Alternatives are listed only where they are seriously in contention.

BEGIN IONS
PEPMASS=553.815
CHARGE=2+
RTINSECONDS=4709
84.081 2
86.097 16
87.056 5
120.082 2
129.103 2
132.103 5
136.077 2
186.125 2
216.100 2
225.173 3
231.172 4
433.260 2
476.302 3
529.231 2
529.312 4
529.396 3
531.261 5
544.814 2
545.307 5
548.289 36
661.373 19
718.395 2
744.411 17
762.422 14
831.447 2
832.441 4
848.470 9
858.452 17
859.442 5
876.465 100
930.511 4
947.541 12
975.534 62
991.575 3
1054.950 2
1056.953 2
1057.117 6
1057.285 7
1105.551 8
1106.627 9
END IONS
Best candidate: RIYDITNVL
Assignment confidence: secure
Modifications: none
Share of listed intensity explained: 85%
Cleavages seen: 6 of 8
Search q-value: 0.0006
Precursor neutral mass: 1105.615 Da
Assigned peaks: imm(L/I) (86.097), imm(N) (87.056), y1 (132.103), imm(Y) (136.077), internal TN (216.100), y2 (231.172), b3 (433.260), b4-NH3 (531.261), parent-H2O(2+) (544.814), parent-NH3(2+) (545.307), b4 (548.289), b5 (661.373), b6-H2O (744.411), b6 (762.422), a7 (848.470), b7-H2O (858.452), b7-NH3 (859.442), b7 (876.465), a8 (947.541), b8 (975.534), parent (1106.627)

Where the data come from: The analysed material came from Homo sapiens. Experimental condition: run type: fraction series; strain: SK-N-MC expressing HLA-A*02:01; material: cells; health: Ewing sarcoma; treatment: untreated; extract: HLA class I peptides (bb7.2 immunoprecipitation); fraction: 7. The experiment did not involve protease digestion of the sample. Acquisition instrument: Orbitrap Fusion.